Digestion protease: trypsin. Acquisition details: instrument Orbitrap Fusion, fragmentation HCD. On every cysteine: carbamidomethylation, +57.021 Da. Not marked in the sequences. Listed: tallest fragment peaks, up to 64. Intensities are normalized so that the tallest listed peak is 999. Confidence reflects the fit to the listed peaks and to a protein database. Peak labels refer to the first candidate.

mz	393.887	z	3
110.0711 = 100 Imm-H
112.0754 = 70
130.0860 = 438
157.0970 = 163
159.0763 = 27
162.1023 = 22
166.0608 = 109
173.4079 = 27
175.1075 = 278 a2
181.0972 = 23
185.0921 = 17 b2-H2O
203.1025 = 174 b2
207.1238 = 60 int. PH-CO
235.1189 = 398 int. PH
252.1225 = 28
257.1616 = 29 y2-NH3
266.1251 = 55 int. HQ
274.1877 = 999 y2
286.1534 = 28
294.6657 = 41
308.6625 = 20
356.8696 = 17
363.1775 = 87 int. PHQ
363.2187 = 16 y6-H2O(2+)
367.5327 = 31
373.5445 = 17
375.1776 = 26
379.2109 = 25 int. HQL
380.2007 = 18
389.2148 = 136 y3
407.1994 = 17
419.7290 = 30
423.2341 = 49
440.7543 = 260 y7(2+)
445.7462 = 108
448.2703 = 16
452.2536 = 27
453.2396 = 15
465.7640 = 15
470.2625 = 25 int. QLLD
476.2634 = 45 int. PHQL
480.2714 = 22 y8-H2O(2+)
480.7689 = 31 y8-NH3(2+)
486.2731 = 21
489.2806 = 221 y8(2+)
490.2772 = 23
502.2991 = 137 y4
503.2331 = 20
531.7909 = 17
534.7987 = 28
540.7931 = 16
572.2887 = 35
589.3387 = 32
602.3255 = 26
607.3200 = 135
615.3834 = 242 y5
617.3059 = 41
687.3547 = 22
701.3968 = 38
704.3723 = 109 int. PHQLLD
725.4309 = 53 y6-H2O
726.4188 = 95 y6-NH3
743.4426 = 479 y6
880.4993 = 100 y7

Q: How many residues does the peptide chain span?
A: The peptide has 10 residues.

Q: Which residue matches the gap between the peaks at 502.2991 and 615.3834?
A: It works out to 113.0843, which fits leucine or isoleucine (L/I) (residue mass 113.0841).

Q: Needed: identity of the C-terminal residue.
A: Arginine (R).

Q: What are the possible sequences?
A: TTPHQLLDVR
How sure: 99%